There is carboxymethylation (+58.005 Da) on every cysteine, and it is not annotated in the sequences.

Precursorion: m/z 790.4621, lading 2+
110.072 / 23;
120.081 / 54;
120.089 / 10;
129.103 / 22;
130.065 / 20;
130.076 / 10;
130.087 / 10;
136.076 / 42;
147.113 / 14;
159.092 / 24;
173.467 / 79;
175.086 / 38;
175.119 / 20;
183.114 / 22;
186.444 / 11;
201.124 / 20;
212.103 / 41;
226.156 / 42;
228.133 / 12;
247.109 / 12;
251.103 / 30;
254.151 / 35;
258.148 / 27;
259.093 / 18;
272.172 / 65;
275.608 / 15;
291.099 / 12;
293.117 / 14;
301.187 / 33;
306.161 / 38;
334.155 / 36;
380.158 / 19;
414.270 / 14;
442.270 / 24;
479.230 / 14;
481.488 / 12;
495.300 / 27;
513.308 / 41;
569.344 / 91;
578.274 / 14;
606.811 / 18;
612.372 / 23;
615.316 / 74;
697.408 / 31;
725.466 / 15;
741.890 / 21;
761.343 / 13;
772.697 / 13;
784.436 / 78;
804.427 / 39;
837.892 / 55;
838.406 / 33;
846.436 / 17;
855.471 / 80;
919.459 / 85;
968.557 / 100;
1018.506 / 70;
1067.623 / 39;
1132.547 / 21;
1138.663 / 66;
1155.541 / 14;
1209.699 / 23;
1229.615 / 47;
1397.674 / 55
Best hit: TGVLAAVLASQPSIPR, probability 0.95
Error: +0.2 ppm
Explained intensity: 36%
Protein match: RalBP1-associated Eps domain-containing protein 1 (REPS1, Q96D71)
Residues: 724-739
Order not shown by the fragments: T1-V3, P12-I14
Explained peaks: {"y9": 968.557, "y5": 569.344, "y8": 855.471, "y7": 784.436, "y11": 1138.663, "y2": 272.172, "b6": 513.308, "y10": 1067.623, "y6": 697.408, "b3": 258.148, "b6-H2O": 495.300, "b5": 442.270, "y12": 1209.699, "b7": 612.372, "y1": 175.119, "b8": 725.466, "a5": 414.270}

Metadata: The specimen is from Homo sapiens. Recorded for this sample: material: immortalized podocytes, streptavidin pulldown; treatment: BioID bait Cdc42; genotype: wild type. Proteins were cut into peptides with trypsin. Run on Orbitrap Fusion.